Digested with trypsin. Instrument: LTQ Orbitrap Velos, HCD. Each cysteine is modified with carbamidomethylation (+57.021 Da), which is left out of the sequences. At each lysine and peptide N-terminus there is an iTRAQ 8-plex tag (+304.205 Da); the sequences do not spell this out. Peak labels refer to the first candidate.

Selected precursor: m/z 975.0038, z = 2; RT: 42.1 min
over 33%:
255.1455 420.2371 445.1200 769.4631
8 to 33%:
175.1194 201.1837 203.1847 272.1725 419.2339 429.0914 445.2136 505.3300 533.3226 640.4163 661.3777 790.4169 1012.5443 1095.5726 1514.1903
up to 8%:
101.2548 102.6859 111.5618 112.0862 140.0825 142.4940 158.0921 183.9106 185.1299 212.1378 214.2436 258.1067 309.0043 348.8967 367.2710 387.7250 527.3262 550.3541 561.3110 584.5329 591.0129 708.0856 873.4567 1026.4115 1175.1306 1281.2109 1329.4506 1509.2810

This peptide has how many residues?
15 amino acid residues.

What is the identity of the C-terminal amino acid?
The residue is arginine (R).

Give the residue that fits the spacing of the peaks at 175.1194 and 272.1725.
Delta = 97.0531; match: proline (P) (residue mass 97.0528).

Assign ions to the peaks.
y1 +R at 175.1194; y2 +P at 272.1725; y5 +AAL at 527.3262; y6 +I at 640.4163; y7 +E at 769.4631; y10 +AGD at 1012.5443; b1 +D at 420.2371; b2 +L at 533.3226; b3 +Q at 661.3777; b4 +E at 790.4169; y1-NH3 at 158.0921; y2-NH3 at 255.1455; y11-CH4SO at 1095.5726; b5-CH4SO at 873.4567; a2 at 505.3300; internal-IA at 185.1299; internal-QE at 258.1067; imm(R-NH3) at 112.0862

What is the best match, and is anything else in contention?
1. DLQEM[+15.9949]AGDEIAALPR, probability 99%

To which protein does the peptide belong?
28S ribosomal protein S14, mitochondrial (Mrps14, A0A8I6AAC9, Rattus norvegicus), residues 66 to 80.